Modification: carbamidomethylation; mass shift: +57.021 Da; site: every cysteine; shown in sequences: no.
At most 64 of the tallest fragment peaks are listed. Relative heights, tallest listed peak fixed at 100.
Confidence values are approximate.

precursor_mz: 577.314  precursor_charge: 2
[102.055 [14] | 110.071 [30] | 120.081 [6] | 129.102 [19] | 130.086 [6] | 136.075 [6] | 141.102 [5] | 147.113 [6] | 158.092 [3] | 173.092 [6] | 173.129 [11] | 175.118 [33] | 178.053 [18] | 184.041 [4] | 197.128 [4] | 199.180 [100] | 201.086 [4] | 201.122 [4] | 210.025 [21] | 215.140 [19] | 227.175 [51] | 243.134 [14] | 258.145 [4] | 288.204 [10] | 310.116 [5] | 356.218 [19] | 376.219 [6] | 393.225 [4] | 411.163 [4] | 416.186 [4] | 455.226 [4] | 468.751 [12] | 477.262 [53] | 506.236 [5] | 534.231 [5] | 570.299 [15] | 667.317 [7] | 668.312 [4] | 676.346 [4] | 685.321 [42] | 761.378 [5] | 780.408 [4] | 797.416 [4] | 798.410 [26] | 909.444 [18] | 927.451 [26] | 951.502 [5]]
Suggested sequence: LLELN(deam)GHTQK (99%)
PTMs: deamidation on N5; Chemical formula: C50H84N14O17; Monoisotopic mass: 1152.6139 Da; Backbone bonds with an ion: 6 of 9; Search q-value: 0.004; From protein: WD repeat-containing protein 41 (WDR41, Q9HAD4); Protein positions: 77-86; Taxon: Homo sapiens; Stretches of unproven order: G6-H7, T8-Q9
Assigned peaks: 102.055 immonium E, 110.071 immonium H, 129.102 y1-H2O, 130.086 y1-NH3, 147.113 y1, 199.180 a2, 215.140 int LE-CO, 227.175 b2, 243.134 int LE, 258.145 y2-NH3, 310.116 int N(deam)GH, 356.218 b3, 376.219 y3, 411.163 int N(deam)GHT, 455.226 y8-H2O²⁺, 570.299 y5, 667.317 y6-H2O, 685.321 y6, 761.378 b7-NH3, 798.410 y7, 909.444 y8-H2O, 927.451 y8

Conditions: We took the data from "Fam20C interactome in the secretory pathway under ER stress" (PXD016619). Organism of origin: Homo sapiens. Sample details: strain: HepG2; material: cells; genotype: FLAG-tagged Fam20C overexpression; extract: anti-FLAG immunoprecipitation, in-gel digest. The proteins had been digested by trypsin. Mass spectrometer Q Exactive, fragmentation HCD.